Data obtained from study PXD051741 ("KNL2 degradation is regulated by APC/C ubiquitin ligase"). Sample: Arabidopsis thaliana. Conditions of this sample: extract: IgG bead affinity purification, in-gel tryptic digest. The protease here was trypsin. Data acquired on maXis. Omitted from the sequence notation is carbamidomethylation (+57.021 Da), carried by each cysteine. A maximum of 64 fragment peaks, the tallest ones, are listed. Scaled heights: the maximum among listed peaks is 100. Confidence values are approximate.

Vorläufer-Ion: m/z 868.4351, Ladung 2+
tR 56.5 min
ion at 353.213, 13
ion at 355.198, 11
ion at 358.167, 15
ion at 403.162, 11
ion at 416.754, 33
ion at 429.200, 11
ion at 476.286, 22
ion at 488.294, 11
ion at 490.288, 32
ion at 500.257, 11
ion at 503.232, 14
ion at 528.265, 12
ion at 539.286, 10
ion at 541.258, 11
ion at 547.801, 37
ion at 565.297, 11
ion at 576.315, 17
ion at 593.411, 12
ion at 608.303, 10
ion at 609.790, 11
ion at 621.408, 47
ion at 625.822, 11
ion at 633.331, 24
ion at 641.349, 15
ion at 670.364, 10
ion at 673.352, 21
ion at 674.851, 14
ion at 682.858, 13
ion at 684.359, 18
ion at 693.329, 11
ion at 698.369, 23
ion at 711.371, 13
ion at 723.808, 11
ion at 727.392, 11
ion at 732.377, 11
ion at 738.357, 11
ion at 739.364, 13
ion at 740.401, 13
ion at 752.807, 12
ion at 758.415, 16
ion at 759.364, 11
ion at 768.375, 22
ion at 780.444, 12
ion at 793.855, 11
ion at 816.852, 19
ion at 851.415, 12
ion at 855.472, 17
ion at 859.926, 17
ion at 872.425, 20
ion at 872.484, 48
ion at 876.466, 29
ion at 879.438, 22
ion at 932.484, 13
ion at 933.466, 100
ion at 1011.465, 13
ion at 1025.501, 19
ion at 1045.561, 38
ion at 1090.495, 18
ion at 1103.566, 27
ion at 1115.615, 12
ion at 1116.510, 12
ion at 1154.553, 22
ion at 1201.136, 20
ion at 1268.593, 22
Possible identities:
1. ISGPLNEFFNENLNK (prob. 0.90)
Bonds covered: 5 of 14
Peak labels: 355.198 b(4) | 565.297 b(6)-NH3 | 711.371 b(7) | 759.364 y(13)-H2O++ | 768.375 y(13)++ | 859.926 p-NH3++ | 1025.501 y(8) | 1154.553 y(9) | 1268.593 y(10)